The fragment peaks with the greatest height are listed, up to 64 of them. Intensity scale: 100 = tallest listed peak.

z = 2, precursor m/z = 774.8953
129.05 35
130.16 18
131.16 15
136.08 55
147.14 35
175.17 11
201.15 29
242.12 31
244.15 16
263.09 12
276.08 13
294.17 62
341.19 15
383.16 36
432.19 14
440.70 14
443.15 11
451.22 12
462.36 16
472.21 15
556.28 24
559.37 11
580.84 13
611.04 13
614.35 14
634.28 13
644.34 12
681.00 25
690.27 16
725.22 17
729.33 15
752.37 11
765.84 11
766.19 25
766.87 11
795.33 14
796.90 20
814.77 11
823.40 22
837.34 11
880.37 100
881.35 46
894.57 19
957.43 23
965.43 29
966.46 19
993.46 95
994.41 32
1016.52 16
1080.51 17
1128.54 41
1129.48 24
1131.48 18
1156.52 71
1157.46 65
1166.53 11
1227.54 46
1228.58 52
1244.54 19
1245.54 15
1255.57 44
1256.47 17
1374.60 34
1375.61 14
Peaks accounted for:
y1 +K	147.14
y2 +F	294.17
y4 +YV	556.28
y11	1166.53
b3 +[Gln->pyro-Glu]-QRD	383.16
b7	752.37
b8 +A	823.40
b9 +G	880.37
b9++	440.70
b10 +I	993.46
b11 +Y	1156.52
b12 +V	1255.57
y1-H2O	129.05
y2-H2O	276.08
a8	795.33
a10	965.43
precursor-H2O++	766.19
Imm-Y	136.08
b9 isotope	881.35
b10 isotope	994.41
b11 isotope	1157.46
b12 isotope	1256.47
Proposed peptide: [Gln->pyro-Glu]-QRDPNTGAGIYVFK
Certainty: 99%
Modifications: cyclisation to pyroglutamate on the N-terminus; Formula: C70H105N19O21; Calculated monoisotopic mass: 1547.7732 Da; Mass error: +1.8 ppm; Bonds covered: 8 of 13; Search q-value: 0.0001; Protein match: Uncharacterized AAA domain-containing protein ycf46 (Tery_1047, Q117A5); Location: 78-91; Taxon: Trichodesmium erythraeum; Precursor neutral mass: 1547.776 Da; Residues whose order the peaks leave open: Q1-D3, P4-G7

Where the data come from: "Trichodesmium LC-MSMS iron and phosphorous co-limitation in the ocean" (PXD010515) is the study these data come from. Biological source: Trichodesmium erythraeum IMS101. Conditions of this sample: strain: IMS101. Digestion: trypsin. For these measurements the instrument was Orbitrap Fusion. The fragment scans are low resolution (about ±0.5 m/z).